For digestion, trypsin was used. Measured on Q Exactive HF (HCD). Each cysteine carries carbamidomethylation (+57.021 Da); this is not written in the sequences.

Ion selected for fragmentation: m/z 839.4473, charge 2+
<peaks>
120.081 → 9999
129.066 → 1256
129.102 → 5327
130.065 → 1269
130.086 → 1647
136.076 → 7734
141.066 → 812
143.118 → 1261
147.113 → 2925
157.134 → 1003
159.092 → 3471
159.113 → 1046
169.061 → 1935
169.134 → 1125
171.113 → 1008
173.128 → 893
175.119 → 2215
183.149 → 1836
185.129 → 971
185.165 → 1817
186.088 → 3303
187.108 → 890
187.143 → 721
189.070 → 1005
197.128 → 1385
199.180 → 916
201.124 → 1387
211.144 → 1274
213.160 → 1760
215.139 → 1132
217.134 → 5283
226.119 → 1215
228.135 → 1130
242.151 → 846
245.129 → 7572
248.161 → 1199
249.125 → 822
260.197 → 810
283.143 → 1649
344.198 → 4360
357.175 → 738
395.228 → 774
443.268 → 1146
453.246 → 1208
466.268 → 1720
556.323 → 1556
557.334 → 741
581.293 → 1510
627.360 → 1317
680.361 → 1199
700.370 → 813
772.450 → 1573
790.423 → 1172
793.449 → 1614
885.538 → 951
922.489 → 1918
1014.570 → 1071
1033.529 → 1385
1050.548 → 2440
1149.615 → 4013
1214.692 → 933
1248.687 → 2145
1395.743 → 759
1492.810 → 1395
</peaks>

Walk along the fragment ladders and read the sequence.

The precursor has m/z 839.4473 and charge 2+, which gives a neutral mass of 1676.880 Da.

y series, C-terminal end first, starting from the mass of water plus a proton (19.018):
y1 147.113: +128.095 = K
y2 248.161: +101.048 = T
y3 395.228: +147.067 = F
y4 466.268: +71.040 = A
y5 581.293: +115.025 = D
y6 680.361: +99.068 = V
y7 793.449: +113.088 = L/I
y8 922.489: +129.040 = E
y9 1050.548: +128.059 = Q
y10 1149.615: +99.067 = V
y11 1248.687: +99.072 = V
y12 1395.743: +147.056 = F
y13 1492.810: +97.067 = P
Taking the last y ion from MH+ leaves 185.08 = maybe A + N, or G + Q; order not shown

b series, reading in from the N-terminus, initial value a proton (1.007):
b2 186.088: +185.081 = maybe A + N, or G + Q; order not shown
b3 283.143: +97.055 = P

So far the sequence reads <185.081>PFVVQELVDAFTK, with masses in place of the unread parts. Each L may be isoleucine.

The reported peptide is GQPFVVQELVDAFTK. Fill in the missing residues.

185.081: GQ, 185.080 by calculation
The peptide's calculated mass is 1676.877 Da.

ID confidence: 0.99
Identified fragments: imm(F) (120.081) | y1-H2O+ (129.102) | y1-NH3+ (130.086) | y1+ (147.113) | b2-NH3+ (169.061) | b2+ (186.088) | y2+ (248.161) | b3+ (283.143) | int(PFV) (344.198) | int(VQE) (357.175) | y3+ (395.228) | int(PFVV) (443.268) | y4+ (466.268) | y5+ (581.293) | y6+ (680.361) | int(PFVVQE) (700.370) | y7+ (793.449) | y8+ (922.489) | y9-NH3+ (1033.529) | y9+ (1050.548) | y10+ (1149.615) | y11+ (1248.687) | y12+ (1395.743) | y13+ (1492.810)